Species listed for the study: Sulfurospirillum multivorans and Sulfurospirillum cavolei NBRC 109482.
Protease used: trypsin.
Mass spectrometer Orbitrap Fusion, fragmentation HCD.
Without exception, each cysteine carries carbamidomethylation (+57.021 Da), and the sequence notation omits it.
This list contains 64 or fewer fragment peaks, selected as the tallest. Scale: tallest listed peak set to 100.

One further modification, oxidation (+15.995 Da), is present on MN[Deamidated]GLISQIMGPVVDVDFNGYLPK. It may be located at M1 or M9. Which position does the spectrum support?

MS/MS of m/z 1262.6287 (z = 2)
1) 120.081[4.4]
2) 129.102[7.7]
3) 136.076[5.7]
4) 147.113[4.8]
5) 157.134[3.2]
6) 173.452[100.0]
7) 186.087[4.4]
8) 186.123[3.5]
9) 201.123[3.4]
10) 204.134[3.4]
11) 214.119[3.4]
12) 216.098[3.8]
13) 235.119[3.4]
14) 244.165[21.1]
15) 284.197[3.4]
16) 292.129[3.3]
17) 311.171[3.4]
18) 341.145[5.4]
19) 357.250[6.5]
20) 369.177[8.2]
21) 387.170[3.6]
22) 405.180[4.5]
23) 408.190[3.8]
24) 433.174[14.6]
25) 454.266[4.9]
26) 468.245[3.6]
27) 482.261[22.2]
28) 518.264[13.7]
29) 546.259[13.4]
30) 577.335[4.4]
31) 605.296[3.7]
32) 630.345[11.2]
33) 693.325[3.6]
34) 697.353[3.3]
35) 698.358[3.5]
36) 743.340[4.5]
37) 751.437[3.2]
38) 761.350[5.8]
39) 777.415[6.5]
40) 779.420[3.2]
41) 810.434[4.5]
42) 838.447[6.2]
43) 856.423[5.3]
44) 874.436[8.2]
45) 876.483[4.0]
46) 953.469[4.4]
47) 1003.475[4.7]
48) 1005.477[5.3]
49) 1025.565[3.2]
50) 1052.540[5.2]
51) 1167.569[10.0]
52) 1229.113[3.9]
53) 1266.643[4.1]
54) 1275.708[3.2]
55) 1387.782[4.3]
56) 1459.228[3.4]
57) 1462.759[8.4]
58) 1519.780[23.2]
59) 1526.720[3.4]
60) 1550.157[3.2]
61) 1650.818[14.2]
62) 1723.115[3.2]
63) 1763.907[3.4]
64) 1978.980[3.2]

ion(s): b4 at 433.174, b5 at 546.259 and y15 at 1650.818 | fits: M1 | does not fit: M9. The peptide is M[Oxidation]N[Deamidated]GLISQIMGPVVDVDFNGYLPK, with the modification on M1.

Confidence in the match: 95%
Explained peaks:
1519.780  y14
482.261  b5-CH4SO
244.165  y2
433.174  b4
1650.818  y15
518.264  a5
546.259  b5
1167.569  y10
1462.759  y13
874.436  b8
369.177  b4-CH4SO
129.102  y1-H2O
357.250  y3
838.447  y7
761.350  b7
136.076  immonium Y
1005.477  b9
856.423  b8-H2O
1052.540  y9
147.113  y1
405.180  a4
743.340  b7-H2O
810.434  b8-CH4SO
577.335  y5
120.081  immonium F
953.469  y8
1266.643  y11
284.197  internal-GLI
1763.907  y16
697.353  b7-CH4SO
1978.980  y18